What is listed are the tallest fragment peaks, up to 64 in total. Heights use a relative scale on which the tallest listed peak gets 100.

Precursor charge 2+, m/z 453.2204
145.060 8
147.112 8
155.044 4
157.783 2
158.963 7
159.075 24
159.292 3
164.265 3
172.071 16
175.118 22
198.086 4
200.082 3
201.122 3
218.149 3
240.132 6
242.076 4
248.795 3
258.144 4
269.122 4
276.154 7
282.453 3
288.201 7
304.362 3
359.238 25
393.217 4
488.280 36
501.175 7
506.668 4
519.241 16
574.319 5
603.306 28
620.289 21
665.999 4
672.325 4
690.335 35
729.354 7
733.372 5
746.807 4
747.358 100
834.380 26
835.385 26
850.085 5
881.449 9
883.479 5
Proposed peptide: ASGSDEAIR, confident
Mods: none
Calculated mass: 904.4250 Da
Precursor mass error: +1.3 ppm
Organism: Bdellovibrio bacteriovorus
Labelled peaks:
  175.118 y1
  288.201 y2
  359.238 y3
  488.280 y4
  603.306 y5
  690.335 y6
  747.358 y7
  159.075 b2
  672.325 y6-H2O
  729.354 y7-H2O
  198.086 b3-H2O
  145.060 int SG

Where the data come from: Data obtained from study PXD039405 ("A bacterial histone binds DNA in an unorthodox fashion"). Experimental condition: organism: Bdellovibrio bacteriovorus; material: cells; extract: whole cell extract; method: Q Exactive, HCD, 120 min gradient. Proteins were cut into peptides with trypsin. Fragmentation = HCD.